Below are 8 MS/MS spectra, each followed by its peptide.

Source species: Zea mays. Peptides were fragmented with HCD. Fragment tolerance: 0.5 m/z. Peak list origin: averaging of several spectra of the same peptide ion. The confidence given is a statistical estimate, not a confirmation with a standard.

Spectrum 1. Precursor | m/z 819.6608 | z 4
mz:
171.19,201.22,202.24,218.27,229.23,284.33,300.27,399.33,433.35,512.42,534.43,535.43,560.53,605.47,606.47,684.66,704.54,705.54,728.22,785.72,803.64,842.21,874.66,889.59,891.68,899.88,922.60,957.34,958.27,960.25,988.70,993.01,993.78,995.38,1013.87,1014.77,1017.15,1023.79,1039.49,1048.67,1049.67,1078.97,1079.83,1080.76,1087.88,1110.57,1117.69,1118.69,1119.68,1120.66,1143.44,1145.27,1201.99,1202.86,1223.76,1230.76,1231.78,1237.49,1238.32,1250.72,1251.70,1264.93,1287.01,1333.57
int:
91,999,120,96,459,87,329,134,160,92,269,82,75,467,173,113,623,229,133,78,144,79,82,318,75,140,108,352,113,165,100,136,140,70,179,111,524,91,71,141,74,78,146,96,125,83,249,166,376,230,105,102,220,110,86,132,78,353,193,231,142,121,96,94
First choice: DLAVLVHDQGAMIDDIDSHIENAVVATSQAK
Confidence in the match: 99%
Elemental formula: C139H227N39O50S
Peak identities:
201.22,a2
218.27,y2
229.23,b2
300.27,b3
399.33,b4
433.35,y4
512.42,b5
534.43,y5
535.43,y5 iso1
560.53,b11^2
605.47,y6
606.47,y6 iso1
684.66,y13^2
704.54,y7
705.54,y7 iso1
728.22,y14^2
785.72,y15^2
803.64,y8
842.21,y16^2
874.66,y9
899.88,y17^2
957.34,y18^2
960.25,y27^3
988.70,y10
993.01,y28^3
1013.87,y19^2
1023.79,b19^2
1048.67,b10
1049.67,b10 iso1
1078.97,y20^2
1117.69,y11
1118.69,y11 iso1
1119.68,b11
1120.66,b11 iso1
1143.44,y22^2
1201.99,b22^2
1230.76,y12
1231.78,y12 iso1
1237.49,b23^2
1250.72,b12
1251.70,b12 iso1
1264.93,y24^2
1287.01,b24^2
1333.57,y25^2

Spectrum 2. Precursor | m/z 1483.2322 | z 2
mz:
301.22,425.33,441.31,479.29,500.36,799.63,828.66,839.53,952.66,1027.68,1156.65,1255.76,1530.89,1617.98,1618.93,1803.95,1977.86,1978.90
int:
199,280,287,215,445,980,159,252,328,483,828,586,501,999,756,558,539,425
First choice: AAASAGTIMTLSSWSTSSVEEVNSVGPGIR
Confidence in the match: 90%
Elemental formula: C125H205N35O46S
Peak identities:
301.22,b4
425.33,y4-NH3
799.63,y8
1027.68,y10
1156.65,y11
1255.76,y12
1530.89,y15
1617.98,y16
1618.93,y16 iso1
1803.95,y17
1977.86,y19
1978.90,y19 iso1

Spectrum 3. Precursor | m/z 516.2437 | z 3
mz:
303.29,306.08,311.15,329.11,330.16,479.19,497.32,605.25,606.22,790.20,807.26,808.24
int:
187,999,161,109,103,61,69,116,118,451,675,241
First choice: EKAPQSVQEEDMR
Confidence in the match: 90%
Elemental formula: C62H103N19O25S
Peak identities:
306.08,y2
311.15,b3-H2O
329.11,b3
497.32,y8^2
790.20,y6-NH3
807.26,y6
808.24,y6 iso1

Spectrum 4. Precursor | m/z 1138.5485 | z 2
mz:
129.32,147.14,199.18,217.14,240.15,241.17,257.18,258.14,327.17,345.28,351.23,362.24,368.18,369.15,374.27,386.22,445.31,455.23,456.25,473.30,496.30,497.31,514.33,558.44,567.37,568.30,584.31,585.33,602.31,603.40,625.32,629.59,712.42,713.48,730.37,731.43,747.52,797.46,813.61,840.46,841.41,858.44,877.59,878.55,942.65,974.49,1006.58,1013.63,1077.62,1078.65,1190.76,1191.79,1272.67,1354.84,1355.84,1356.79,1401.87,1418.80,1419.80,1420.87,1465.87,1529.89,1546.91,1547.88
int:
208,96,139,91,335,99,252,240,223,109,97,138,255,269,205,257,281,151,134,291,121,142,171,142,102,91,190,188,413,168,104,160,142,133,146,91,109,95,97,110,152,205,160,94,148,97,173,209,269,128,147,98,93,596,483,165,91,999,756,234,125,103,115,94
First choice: DTQQEQQPMLAETM(ox)ALANLK
Confidence in the match: 99%
Elemental formula: C94H158N26O35S2
Peak identities:
147.14,y1
199.18,b2-H2O
217.14,b2
327.17,b3-H2O
345.28,b3
374.27,y3
445.31,y4
455.23,b4-H2O
473.30,b4
558.44,y5
584.31,b5-H2O
602.31,b5
603.40,b5 iso1
629.59,y6
712.42,b6-H2O
730.37,b6
731.43,b6 iso1
840.46,b7-H2O
841.41,b7-NH3
858.44,b7
877.59,y8
878.55,y8 iso1
1006.58,y9
1077.62,y10
1078.65,y10 iso1
1190.76,y11
1191.79,y11 iso1
1418.80,y13
1419.80,y13 iso1
1546.91,y14
1547.88,y14 iso1

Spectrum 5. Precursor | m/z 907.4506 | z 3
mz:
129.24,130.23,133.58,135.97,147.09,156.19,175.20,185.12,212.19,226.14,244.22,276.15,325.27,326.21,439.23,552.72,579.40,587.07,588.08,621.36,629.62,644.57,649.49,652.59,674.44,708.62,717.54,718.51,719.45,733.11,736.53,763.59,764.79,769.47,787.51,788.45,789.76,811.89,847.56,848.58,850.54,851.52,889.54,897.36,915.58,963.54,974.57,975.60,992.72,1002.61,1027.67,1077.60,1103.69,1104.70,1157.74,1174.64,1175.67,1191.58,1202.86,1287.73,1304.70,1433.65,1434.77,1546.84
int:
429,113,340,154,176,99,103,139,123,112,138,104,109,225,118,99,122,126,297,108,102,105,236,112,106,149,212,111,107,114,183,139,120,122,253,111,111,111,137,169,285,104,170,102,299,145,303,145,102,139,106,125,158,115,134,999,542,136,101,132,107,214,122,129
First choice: ERDVSSIQSTSNELPNINSPLYEK
Confidence in the match: 99%
Elemental formula: C115H186N32O44
Peak identities:
129.24,y1-H2O
147.09,y1
276.15,y2
325.27,y5^2
439.23,y3
588.08,y10^2
644.57,y11^2 or b12-NH3^2
649.49,y5
674.44,b6
708.62,b13-H2O^2
717.54,b13^2
736.53,y6
769.47,b7-H2O
787.51,b7
788.45,b7 iso1
850.54,y7
851.52,y7 iso1
915.58,b8
963.54,y8
974.57,a9
1002.61,b9
1027.67,b19-H2O^2
1077.60,y9
1103.69,b10
1104.70,b10 iso1
1174.64,y10
1175.67,y10 iso1
1304.70,b12
1433.65,b13
1434.77,b13 iso1
1546.84,b14

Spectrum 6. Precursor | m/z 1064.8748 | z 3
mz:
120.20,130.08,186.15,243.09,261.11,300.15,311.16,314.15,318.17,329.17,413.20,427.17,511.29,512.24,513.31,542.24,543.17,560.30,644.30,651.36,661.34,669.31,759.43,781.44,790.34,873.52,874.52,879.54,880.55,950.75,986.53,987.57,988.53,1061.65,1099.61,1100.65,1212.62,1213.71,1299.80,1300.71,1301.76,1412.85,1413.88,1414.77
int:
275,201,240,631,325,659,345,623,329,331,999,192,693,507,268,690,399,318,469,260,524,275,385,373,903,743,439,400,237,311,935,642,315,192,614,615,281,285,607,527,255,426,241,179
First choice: ASETETFAFQAEINQLLSLIINTFYSNK
Confidence in the match: 90%
Elemental formula: C145H222N34O47
Peak identities:
120.20,imm(F)
130.08,y1-NH3
261.11,y2
511.29,y4
759.43,y6
873.52,y7
874.52,y7 iso1
986.53,y8
987.57,y8 iso1
1099.61,y9
1212.62,y10
1299.80,y11
1300.71,y11 iso1
1412.85,y12
1413.88,y12 iso1

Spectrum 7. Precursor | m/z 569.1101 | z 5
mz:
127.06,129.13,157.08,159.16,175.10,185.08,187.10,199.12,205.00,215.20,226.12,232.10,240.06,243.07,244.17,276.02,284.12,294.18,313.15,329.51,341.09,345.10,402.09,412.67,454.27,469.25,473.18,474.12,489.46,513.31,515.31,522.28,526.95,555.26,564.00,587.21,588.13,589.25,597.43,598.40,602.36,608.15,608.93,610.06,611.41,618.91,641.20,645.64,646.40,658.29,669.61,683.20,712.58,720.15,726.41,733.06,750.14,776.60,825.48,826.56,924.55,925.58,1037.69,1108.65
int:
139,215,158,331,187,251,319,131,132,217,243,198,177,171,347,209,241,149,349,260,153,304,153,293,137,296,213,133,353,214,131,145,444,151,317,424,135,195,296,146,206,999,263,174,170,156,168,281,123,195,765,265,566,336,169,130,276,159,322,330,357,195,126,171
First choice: C(cam)ALQNAASVAGM(ox)VLTTQ(deam)AIVVEKPKPK
Confidence in the match: 85%
Other contenders: C(cam)ALQN(deam)AASVAGM(ox)VLTTQAIVVEKPKPK, probability 10%
Elemental formula: C123H213N33O39S2
Peak identities under the best match:
226.12,y2-H2O
232.10,b2
244.17,y2
345.10,b3
469.25,y4
473.18,b4
587.21,b5
588.13,b5 iso1
597.43,y5
598.40,y5 iso1
641.20,b6-NH3
658.29,b6
720.15,y13^2
726.41,y6
825.48,y7
826.56,y15^2
924.55,y8
925.58,y8 iso1
1037.69,y9
1108.65,y10

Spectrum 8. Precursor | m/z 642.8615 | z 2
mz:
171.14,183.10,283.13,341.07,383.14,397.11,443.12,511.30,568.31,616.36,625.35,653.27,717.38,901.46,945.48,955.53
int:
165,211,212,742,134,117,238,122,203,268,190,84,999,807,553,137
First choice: (ac)-ANLNITNILEK
Confidence in the match: 90%
Elemental formula: C56H97N15O19
Peak identities:
341.07,b3
568.31,b5
616.36,y5
717.38,y6